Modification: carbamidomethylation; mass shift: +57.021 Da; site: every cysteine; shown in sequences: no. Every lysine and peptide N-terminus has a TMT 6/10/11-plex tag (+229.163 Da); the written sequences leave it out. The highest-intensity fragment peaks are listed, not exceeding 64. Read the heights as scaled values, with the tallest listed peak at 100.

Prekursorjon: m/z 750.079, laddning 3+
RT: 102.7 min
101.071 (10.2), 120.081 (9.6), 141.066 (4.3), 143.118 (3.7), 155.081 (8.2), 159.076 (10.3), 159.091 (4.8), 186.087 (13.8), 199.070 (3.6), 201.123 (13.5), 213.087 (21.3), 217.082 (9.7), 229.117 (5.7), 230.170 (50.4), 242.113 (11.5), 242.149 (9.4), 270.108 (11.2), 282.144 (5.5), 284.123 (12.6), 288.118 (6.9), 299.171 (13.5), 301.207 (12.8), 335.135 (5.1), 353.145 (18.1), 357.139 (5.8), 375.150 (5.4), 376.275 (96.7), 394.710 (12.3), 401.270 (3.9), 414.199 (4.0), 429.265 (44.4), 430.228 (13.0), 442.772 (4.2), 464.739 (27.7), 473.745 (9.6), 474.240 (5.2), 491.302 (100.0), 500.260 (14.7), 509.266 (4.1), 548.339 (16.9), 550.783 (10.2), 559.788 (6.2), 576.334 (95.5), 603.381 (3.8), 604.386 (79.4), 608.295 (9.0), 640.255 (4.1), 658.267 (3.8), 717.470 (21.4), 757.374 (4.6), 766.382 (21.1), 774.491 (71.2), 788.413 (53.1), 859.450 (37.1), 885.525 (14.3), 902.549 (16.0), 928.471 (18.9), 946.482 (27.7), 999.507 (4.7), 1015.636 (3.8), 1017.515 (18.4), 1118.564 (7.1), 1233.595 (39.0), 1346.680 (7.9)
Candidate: AQFPDASATDLQGLIDK, probability 99%
Molecular formula: C94[13C]8H164N22[15N]2O32; Calculated monoisotopic mass: 2247.2153 Da; Share of listed intensity explained: 83%; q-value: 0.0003; From protein: Vitamin D-binding protein (GC, A0A8P0TJY2); Residues: 445-461; Species: Canis lupus; Neutral mass: 2247.215 Da; Order not fixed by the main ion series: P4-D5
Identified fragments:
Imm-Q	101.07
Imm-F	120.08
internal-AS-H2O	141.07
internal-AS	159.08
internal-QG	186.09
internal-TD-H2O	199.07
internal-DL-CO	201.12
internal-PD	213.09
internal-TD	217.08
internal-DL	229.12
intact tag	230.17
internal-LQ	242.15
internal-ATD-H2O	270.11
internal-PDA	284.12
internal-ATD	288.12
internal-LQG	299.17
b1	301.21
internal-SATD	375.15
y1	376.28
a2	401.27
internal-DLQG	414.20
b2	429.27
y6-H2O^2	442.77
y2	491.30
a3	548.34
b3	576.33
y3	604.39
y4	717.47
y5	774.49
b5	788.41
b6	859.45
y6-NH3	885.53
y6	902.55
b7-H2O	928.47
b7	946.48
b8-H2O	999.51
y7	1015.64
b8	1017.52
b9	1118.56
b10	1233.60
b11	1346.68

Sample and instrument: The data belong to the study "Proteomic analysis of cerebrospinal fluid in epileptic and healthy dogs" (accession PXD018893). Taxonomy: Canis lupus familiaris. CSF proteins (35 µg) reduced, alkylated, acetone-precipitated, trypsin-digested, TMT sixplex labelled with pooled internal standard; nanoLC on 50 cm PepMap C18, 120 min gradient, Q Exactive Plus positive mode DDA Top8 with HCD. Recorded for this sample: material: cerebrospinal fluid. The proteins were cleaved with trypsin. Note that the instrument was Q Exactive Plus.